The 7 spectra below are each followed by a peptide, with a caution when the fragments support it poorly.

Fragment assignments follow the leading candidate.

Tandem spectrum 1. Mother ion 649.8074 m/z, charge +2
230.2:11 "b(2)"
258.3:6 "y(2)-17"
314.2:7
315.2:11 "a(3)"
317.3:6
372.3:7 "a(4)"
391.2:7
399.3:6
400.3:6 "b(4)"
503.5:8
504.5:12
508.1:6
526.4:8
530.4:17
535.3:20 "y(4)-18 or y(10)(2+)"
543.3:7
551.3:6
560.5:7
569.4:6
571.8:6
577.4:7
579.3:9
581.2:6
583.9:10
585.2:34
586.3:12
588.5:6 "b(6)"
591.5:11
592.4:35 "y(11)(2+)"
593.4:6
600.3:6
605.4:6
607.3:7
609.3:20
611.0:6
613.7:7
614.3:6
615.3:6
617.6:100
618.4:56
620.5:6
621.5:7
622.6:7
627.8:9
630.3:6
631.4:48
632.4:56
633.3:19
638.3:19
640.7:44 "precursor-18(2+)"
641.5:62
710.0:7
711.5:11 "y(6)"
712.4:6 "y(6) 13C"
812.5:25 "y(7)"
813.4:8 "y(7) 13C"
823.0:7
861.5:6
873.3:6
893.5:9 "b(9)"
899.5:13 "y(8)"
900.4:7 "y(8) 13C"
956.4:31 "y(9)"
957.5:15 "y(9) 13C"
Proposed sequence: DNLGSTGTM(ox)MKK
Conf.: low, 60%
Close rivals: DNLGSTGTMM(ox)KK - very low, 25%

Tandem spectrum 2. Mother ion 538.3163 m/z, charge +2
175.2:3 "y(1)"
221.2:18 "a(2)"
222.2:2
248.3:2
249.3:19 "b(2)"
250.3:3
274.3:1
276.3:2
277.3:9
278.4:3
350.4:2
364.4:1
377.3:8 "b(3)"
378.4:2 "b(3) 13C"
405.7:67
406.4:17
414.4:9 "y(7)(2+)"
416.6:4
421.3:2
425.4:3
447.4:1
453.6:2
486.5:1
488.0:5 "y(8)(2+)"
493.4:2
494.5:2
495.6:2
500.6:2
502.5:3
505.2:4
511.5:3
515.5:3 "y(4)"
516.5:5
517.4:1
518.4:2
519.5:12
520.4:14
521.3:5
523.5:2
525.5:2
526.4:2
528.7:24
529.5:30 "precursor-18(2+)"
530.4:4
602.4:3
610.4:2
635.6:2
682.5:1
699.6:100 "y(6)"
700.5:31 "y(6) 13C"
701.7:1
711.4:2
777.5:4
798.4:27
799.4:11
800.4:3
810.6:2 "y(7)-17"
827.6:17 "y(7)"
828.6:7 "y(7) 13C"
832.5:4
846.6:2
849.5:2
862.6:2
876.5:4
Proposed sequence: TFQPSVIKR
Conf.: high, 95%

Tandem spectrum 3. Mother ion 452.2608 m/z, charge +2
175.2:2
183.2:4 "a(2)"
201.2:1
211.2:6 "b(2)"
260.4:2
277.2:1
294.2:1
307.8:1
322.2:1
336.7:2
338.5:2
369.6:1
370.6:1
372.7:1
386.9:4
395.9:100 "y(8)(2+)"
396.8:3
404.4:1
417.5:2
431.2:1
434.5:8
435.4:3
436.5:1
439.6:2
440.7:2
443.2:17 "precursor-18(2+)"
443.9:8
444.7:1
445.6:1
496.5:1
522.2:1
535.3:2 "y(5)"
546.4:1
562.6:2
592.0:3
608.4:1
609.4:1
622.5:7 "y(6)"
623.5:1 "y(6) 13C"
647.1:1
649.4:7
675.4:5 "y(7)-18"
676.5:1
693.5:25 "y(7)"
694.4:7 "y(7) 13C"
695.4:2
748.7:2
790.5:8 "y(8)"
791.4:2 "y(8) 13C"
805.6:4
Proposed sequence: LPASSSTIK
Conf.: high, 85%

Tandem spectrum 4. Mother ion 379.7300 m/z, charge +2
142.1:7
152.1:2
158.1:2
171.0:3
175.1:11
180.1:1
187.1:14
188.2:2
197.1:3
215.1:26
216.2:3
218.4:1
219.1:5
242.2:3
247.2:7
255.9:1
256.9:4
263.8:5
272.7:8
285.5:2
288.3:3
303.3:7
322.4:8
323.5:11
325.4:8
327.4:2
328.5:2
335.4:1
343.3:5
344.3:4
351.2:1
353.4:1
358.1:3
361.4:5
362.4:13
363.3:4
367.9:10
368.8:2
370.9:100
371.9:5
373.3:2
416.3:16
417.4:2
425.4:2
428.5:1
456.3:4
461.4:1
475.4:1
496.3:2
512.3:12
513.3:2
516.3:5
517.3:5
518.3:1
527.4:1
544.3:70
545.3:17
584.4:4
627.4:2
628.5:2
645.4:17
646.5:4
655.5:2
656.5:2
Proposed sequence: no peptide assigned

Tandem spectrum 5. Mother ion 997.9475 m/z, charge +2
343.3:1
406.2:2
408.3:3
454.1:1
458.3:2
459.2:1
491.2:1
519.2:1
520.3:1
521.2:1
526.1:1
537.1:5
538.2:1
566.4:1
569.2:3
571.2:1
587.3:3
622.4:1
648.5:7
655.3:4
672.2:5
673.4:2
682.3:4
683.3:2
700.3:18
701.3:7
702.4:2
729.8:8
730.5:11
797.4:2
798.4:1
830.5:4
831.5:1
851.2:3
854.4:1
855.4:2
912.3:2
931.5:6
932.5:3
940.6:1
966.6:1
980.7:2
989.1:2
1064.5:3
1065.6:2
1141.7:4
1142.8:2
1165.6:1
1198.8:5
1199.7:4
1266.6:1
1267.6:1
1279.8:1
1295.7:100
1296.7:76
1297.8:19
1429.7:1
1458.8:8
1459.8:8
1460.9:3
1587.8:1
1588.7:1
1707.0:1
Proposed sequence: no confident match

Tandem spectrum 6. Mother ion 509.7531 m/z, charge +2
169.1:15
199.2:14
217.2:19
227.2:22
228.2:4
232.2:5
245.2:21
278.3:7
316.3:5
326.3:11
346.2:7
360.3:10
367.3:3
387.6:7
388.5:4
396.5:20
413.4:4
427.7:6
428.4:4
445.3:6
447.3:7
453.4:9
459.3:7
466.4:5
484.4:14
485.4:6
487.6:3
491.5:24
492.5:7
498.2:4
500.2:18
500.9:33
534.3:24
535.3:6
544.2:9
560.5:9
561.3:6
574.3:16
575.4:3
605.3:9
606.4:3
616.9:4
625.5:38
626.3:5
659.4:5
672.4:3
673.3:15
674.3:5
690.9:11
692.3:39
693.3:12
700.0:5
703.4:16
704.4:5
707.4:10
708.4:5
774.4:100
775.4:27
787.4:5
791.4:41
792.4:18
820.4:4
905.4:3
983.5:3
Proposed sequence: unidentified

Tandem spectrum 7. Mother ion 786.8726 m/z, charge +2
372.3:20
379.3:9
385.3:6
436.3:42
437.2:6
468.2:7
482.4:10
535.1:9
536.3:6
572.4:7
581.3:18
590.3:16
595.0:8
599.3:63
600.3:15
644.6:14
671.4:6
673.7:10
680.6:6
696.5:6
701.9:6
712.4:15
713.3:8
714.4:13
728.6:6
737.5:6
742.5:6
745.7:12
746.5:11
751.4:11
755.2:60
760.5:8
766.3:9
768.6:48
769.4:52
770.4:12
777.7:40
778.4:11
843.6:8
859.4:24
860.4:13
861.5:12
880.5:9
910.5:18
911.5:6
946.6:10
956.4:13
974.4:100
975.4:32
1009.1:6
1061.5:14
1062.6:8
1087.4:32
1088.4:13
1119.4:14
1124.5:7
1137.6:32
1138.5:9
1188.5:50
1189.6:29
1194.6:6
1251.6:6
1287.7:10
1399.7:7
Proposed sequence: no reliable match

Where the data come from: Species in the dataset: Bathymodiolus thermophilus and Bathymodiolus azoricus. enzyme=trypsin. Low-resolution MS/MS; allow 0.5 m/z on fragment masses.